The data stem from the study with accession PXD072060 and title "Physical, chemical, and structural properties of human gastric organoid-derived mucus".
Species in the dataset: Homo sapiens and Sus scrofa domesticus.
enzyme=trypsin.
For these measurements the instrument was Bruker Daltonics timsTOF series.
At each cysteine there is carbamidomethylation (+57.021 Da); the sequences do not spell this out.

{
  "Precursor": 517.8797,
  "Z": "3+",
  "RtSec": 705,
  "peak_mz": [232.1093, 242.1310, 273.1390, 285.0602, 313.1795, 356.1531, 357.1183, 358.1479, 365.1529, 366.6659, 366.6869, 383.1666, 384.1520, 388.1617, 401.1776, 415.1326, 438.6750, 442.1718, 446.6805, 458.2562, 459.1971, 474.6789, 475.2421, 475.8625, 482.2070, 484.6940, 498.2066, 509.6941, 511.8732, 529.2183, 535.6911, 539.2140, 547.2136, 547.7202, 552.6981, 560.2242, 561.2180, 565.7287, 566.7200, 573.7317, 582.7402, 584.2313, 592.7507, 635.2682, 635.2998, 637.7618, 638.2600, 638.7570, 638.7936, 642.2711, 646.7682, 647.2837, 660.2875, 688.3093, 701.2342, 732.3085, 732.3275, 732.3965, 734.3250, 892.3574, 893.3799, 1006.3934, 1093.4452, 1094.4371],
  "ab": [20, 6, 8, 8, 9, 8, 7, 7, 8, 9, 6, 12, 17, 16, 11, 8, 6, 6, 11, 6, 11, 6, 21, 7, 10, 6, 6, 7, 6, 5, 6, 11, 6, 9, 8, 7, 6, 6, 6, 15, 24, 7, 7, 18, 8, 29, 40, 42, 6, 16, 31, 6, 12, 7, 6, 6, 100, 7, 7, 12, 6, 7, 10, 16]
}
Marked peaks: 475.2421 -> y3 | 635.2682 -> y4 | 732.3275 -> y5 | 366.6659 -> y5 2+ | 892.3574 -> y6 | 446.6805 -> y6 2+ | 1006.3934 -> y7 | 1093.4452 -> y8 | 547.2136 -> y8 2+ | 582.7402 -> y9 2+ | 646.7682 -> y10 2+ | 388.1617 -> b3 | 459.1971 -> b4 | 660.2875 -> b6 | 358.1479 -> y5-NH3 2+ | 573.7317 -> y9-H2O 2+ | 637.7618 -> y10-H2O 2+ | 638.2600 -> y10-NH3 2+ | 442.1718 -> b4-NH3 | 642.2711 -> b6-H2O | 232.1093 -> a2 | 511.8732 -> precursor-H2O 3+ | 401.1776 -> int QASN | 638.7570 -> y10-NH3 2+ iso1
Shortlist:
1) CVQASNCPCYHR - very high, 99%
Monoisotopic mass: 1550.6177 Da | Precursor error: -0.3 ppm | Share of listed intensity explained: 61% | Cleavages seen: 8 of 11 | Protein match: Mucin-5AC (MUC5AC, P98088) | Residues: 755-766 | Protein's organism: Homo sapiens | Stretches of unproven order: C1-V2, Y10-R12